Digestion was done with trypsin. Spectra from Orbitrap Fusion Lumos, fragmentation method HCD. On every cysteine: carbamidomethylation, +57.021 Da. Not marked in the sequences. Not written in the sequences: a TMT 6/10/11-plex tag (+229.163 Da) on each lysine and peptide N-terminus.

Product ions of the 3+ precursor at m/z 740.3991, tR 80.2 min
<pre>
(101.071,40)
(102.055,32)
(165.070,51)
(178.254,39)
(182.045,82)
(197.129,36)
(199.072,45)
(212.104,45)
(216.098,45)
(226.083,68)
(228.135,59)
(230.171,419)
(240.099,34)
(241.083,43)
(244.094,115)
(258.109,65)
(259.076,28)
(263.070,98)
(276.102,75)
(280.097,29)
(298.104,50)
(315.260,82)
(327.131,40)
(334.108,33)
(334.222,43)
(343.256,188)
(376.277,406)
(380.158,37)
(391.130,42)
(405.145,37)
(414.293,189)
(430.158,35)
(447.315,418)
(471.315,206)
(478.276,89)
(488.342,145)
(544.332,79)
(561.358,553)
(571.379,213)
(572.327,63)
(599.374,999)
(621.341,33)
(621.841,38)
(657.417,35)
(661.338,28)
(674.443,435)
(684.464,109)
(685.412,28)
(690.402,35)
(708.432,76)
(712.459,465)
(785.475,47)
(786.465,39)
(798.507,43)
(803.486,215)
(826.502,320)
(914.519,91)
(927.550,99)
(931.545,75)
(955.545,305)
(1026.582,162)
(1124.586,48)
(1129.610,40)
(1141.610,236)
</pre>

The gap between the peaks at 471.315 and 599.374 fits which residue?
The separation is 128.059, consistent with glutamine (Q) at residue mass 128.059.

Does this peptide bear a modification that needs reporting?
Yes. On the peptide: oxidation on M10.

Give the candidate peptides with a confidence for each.
LAGQINEADM(ox)QELNAK
Match probability: 99%

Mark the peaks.
  376.277 y(1)
  447.315 y(2)
  561.358 y(3)
  674.443 y(4)
  803.486 y(5)
  931.545 y(6)
  343.256 b(1)
  414.293 b(2)
  471.315 b(3)
  599.374 b(4)
  712.459 b(5)
  826.502 b(6)
  955.545 b(7)
  1026.582 b(8)
  1141.610 b(9)
  544.332 y(3)-NH3
  657.417 y(4)-NH3
  785.475 y(5)-H2O
  786.465 y(5)-NH3
  914.519 y(6)-NH3
  1129.610 y(8)-CH4SO
  1124.586 b(9)-NH3
  315.260 a(1)
  571.379 a(4)
  684.464 a(5)
  798.507 a(6)
  927.550 a(7)
  216.098 int. NE-CO
  226.083 int. NE-H2O
  228.135 int. IN
  240.099 int. QE-H2O
  244.094 int. NE
  258.109 int. QE
  263.070 int. DM(ox)
  276.102 int. M(ox)Q
  334.108 int. ADM(ox)
  391.130 int. DM(ox)Q
  405.145 int. M(ox)QE
  430.158 int. NEAD
  101.071 imm. Q
  102.055 imm. E
  230.171 cleaved tag

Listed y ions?
y1, y2, y3, y4, y5 and y6.

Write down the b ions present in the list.
b1, b2, b3, b4, b5, b6, b7, b8 and b9.

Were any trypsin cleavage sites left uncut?
There are none.